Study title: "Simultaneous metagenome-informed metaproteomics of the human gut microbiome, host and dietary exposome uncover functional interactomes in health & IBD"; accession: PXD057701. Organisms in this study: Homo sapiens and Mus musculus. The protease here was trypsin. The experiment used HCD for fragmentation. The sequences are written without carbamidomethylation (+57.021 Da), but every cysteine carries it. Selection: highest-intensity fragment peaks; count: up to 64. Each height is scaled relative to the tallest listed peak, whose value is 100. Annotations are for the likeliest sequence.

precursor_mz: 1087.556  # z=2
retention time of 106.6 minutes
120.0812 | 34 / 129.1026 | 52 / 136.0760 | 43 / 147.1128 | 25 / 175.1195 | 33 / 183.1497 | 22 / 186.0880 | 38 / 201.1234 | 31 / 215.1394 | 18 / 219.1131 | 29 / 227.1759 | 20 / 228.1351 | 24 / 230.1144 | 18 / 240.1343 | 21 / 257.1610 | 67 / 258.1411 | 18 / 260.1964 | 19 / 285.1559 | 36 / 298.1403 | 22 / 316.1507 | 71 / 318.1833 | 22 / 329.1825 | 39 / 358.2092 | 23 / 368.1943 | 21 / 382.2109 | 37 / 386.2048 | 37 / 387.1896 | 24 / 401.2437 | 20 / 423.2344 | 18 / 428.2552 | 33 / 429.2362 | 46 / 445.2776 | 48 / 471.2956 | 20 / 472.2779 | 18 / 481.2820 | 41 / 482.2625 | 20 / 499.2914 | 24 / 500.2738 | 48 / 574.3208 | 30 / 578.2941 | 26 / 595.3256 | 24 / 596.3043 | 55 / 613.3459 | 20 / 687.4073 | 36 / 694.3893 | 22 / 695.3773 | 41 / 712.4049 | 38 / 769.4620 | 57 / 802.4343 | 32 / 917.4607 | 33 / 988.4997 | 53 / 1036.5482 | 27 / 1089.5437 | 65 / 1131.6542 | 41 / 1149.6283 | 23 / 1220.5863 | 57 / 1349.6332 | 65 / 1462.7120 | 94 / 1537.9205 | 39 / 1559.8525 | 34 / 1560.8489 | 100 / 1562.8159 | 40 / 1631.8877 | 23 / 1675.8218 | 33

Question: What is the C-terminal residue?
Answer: K = lysine.

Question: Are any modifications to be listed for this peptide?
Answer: No, nothing to report.

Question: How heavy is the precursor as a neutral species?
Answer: Taking the proton mass 1.00728 off the m/z and then multiplying by 2 gives 2173.097 Da.

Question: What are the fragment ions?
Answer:
  147.1128 y(1) +K
  260.1964 y(2) +L
  445.2776 y(4) +NA
  574.3208 y(5) +E
  687.4073 y(6) +L
  802.4343 y(7) +D
  917.4607 y(8) +D
  988.4997 y(9) +A
  1089.5437 y(10) +T
  1220.5863 y(11) +M
  1349.6332 y(12) +E
  1462.7120 y(13) +L
  1675.8218 y(15) +NV
  186.0880 b(3) +GAG
  285.1559 b(4) +V
  386.2048 b(5) +T
  499.2914 b(6) +L
  712.4049 b(8) +NV
  129.1026 y(1)-H2O
  428.2552 y(4)-NH3
  368.1943 b(5)-H2O
  481.2820 b(6)-H2O
  595.3256 b(7)-H2O
  596.3043 b(7)-NH3
  694.3893 b(8)-H2O
  695.3773 b(8)-NH3
  257.1610 a(4)
  358.2092 a(5)
  471.2956 a(6)
  201.1234 int VT
  215.1394 int TL
  228.1351 int LN
  329.1825 int TLN

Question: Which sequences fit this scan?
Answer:
- GAGVTLNVLEMTADDLENALK - 0.99

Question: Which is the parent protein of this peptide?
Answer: UDP-glucuronosyltransferase 1A7 (Ugt1a7, Q6ZQM8, Mus musculus), residues 406 to 426; number of other genes with the same peptide: 10.